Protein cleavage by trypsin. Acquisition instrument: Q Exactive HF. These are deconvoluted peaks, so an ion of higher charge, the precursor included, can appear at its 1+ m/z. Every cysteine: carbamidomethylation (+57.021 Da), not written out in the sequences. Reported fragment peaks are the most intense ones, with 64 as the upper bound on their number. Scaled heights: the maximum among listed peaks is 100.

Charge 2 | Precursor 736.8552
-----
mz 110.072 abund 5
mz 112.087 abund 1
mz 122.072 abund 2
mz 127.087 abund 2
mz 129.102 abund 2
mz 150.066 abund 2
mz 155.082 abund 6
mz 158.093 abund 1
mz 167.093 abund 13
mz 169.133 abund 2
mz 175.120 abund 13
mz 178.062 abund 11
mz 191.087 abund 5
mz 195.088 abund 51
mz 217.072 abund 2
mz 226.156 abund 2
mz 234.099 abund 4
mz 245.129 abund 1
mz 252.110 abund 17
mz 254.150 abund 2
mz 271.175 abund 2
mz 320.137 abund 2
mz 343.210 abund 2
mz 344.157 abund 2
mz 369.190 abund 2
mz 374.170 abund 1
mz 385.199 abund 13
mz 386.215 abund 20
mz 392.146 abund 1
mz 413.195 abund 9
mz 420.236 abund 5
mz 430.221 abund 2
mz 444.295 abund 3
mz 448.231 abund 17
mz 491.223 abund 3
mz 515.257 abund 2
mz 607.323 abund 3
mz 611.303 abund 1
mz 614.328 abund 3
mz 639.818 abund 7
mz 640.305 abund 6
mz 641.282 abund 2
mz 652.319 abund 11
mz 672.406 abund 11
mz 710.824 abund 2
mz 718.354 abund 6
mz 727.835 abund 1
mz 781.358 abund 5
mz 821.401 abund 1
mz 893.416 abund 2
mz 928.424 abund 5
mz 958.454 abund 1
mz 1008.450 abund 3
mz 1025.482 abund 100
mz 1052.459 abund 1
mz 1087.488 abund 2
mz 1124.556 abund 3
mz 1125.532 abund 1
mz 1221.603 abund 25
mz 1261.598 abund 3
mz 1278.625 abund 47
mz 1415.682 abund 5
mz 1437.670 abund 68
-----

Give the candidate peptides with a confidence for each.
GHGPVPFEHEPNR (prob. 99%)

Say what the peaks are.
175.12: y1
386.22: y3
515.26: y4
652.32: y5
781.36: y6
928.42: y7
1025.48: y8
1124.56: y9
1221.60: y10
611.30: y10^2+
1278.63: y11
639.82: y11^2+
1415.68: y12
195.09: b2
252.11: b3
448.23: b5
821.40: b8
958.45: b9
1087.49: b10
158.09: y1-NH3
369.19: y3-NH3
1008.45: y8-NH3
1261.60: y11-NH3
234.10: b3-H2O
430.22: b5-H2O
641.28: b12-NH3^2+
167.09: a2
420.24: a5
127.09: internal-GP-CO
155.08: internal-GP
245.13: internal-PF
254.15: internal-GPV
374.17: internal-PFE
110.07: imm H
112.09: imm R-NH3